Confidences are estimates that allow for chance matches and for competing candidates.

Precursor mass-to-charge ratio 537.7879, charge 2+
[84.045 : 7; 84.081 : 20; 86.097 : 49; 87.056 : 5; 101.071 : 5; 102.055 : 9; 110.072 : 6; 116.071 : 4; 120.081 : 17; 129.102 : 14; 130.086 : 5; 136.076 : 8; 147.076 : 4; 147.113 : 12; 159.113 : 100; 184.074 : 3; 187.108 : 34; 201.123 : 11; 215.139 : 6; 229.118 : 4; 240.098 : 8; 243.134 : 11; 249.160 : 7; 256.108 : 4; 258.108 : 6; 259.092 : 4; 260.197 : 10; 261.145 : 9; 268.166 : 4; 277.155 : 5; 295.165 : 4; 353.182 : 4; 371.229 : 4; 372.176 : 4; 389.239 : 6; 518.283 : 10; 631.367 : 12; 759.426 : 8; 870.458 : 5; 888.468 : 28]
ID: SVEQLEELK (0.99)
PTMs: none
Share of listed intensity explained: 82%
Cleavages seen: 7 of 8
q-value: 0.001
Protein match: Protein disulfide-isomerase 1 (pdi-1, Q17967)
Residues: 138-146
Organism: Caenorhabditis elegans
Measured neutral mass: 1073.561 Da
Cleavage: one end was not made by the enzyme
Matched peaks:
159.113	a2
86.097	imm(L/I)
187.108	b2
888.468	y7
84.081	imm(K-NH3)
129.102	y1-H2O
147.113	y1
631.367	y5
201.123	VE-CO internal
243.134	LE internal
518.283	y4
260.197	y2
102.055	imm(E)
759.426	y6
240.098	EQ-H2O internal
84.045	imm(E-H2O)
215.139	LE-CO internal
389.239	y3
258.108	EQ internal
870.458	y7-H2O
130.086	y1-NH3
101.071	imm(Q)
371.229	y3-H2O
372.176	LEE internal
229.118	VE internal
259.092	EE internal

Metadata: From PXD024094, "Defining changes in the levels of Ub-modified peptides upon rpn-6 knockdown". The sample is from Caenorhabditis elegans. Proteolysis: trypsin. Instrument: Q Exactive HF; fragmentation: HCD.